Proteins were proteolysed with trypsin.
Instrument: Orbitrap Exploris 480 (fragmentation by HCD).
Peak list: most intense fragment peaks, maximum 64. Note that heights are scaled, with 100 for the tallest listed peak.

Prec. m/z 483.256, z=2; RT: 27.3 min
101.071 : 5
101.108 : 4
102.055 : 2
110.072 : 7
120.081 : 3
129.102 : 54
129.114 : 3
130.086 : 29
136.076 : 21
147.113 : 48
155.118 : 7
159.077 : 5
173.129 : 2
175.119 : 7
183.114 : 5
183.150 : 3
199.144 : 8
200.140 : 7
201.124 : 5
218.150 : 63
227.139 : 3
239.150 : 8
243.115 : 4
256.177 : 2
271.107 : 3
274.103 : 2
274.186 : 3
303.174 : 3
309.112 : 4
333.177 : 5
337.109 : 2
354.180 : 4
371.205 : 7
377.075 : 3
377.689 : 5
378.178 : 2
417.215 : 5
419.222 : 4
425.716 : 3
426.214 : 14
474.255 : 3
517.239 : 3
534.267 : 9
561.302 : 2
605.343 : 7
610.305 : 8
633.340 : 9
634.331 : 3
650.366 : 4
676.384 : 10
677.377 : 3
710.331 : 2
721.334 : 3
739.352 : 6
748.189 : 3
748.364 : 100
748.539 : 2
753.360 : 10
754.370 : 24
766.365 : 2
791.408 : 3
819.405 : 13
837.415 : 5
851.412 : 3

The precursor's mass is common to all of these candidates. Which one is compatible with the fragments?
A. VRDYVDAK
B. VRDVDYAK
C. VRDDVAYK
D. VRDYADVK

(A)
b and y ion matches: 10 for A, 7 for B, 5 for C and 6 for D.

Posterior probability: 99%
Assignments: 101.108: Imm-K, 129.102: y1-H2O+, 129.114: Imm-R, 130.086: y1-NH3+, 136.076: Imm-Y, 147.113: y1+, 200.140: y2-H2O+, 201.124: y2-NH3+, 218.150: y2+, 239.150: b2-NH3+, 256.177: b2+, 333.177: y3+, 354.180: b3-NH3+, 371.205: b3+, 474.255: prec-H2O++, 517.239: b4-NH3+, 534.267: b4+, 605.343: a5+, 633.340: b5+, 710.331: y6+, 748.364: b6+, 791.408: a7+, 819.405: b7+